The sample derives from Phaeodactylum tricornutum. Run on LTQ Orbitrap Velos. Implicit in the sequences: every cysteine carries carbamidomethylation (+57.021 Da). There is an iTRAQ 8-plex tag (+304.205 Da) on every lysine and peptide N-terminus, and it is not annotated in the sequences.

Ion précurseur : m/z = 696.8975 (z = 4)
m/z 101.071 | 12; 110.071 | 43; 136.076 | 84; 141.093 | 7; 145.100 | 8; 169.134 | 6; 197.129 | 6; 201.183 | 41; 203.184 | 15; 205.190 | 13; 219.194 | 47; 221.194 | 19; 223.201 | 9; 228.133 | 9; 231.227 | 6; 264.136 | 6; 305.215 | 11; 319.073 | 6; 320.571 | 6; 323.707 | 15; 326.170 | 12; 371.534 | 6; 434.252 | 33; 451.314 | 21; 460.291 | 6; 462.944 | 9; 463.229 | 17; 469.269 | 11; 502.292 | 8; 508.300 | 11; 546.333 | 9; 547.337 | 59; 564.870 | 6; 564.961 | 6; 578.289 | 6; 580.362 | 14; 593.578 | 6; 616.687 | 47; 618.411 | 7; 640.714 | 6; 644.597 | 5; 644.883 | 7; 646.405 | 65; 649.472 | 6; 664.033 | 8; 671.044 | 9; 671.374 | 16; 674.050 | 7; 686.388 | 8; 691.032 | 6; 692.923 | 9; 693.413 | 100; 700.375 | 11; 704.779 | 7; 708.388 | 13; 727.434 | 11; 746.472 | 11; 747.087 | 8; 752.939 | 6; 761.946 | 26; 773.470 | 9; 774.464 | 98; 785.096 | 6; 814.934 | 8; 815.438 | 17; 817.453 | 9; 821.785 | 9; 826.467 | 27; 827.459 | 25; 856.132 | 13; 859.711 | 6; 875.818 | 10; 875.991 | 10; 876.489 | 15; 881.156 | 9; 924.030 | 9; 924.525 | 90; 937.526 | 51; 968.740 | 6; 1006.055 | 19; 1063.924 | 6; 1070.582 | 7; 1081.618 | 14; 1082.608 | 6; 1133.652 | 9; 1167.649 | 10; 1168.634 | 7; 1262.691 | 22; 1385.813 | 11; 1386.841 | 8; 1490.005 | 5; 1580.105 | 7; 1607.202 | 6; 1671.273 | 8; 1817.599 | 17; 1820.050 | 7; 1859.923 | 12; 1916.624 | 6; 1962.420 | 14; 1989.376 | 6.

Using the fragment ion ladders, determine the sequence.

Neutral precursor mass: 2783.561 Da, from m/z 696.8975 at charge 4+.

y ions, from the C-terminus, starting at water plus a proton (19.018):
y1 451.314: +432.296 = K(+304.21)
y2 580.362: +129.048 = E
y3 727.434: +147.072 = F
y? 1385.813: +658.379 = a gap of unknown composition
Delta (MH+ - last y): 1398.76 = a gap of unknown composition

b series, reading in from the N-terminus, initial value a proton (1.007):
b1 434.252: +433.245 = E with the terminal +304.21
b2 547.337: +113.085 = L/I
b3 646.405: +99.068 = V
b4 774.464: +128.059 = Q
b5 937.526: +163.062 = Y
b7 1133.652: +196.126 = possibly P + V
b8 1262.691: +129.039 = E

Given the precursor mass, the b ion at 1262.691 and the y ion at 1385.813 break bonds that are 137.07 apart: H

Sequence with mass gaps: ELVQY[196.126 Da]EH[658.379 Da]FEK. Any L could be I.

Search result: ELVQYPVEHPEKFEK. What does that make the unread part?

The gap of 196.126 is PV, calculated 196.121.
The gap of 658.379 is PEK[iTRAQ8plex], calculated 658.396.
Calculated mass 2783.563 Da; observed 2783.561 Da.

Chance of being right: 99%
Annotation: [(693.413, "y6^2+"), (774.464, "b4"), (924.525, "y10^2+"), (136.076, "immonium Y"), (646.405, "b3"), (547.337, "b2"), (937.526, "b5"), (616.687, "y10^3+"), (110.071, "immonium H"), (434.252, "b1"), (826.467, "y8^2+"), (761.946, "y7^2+"), (1262.691, "b8"), (451.314, "y1"), (1006.055, "y11^2+"), (463.229, "internal-PVEH"), (671.374, "y11^3+ M+1"), (876.489, "y9^2+ M+1"), (580.362, "y2"), (326.170, "internal-PVE"), (101.071, "immonium Q"), (1385.813, "y6"), (700.375, "b9^2+"), (746.472, "a4"), (305.215, "cleaved tag"), (727.434, "y3"), (508.300, "y7^3+"), (1167.649, "b14^2+"), (875.991, "y9^2+"), (1133.652, "b7"), (671.044, "y11^3+"), (228.133, "internal-VQ"), (817.453, "y8-18^2+"), (644.883, "y5^2+"), (618.411, "a3"), (169.134, "internal-PV-28"), (752.939, "y7-18^2+"), (197.129, "internal-PV")]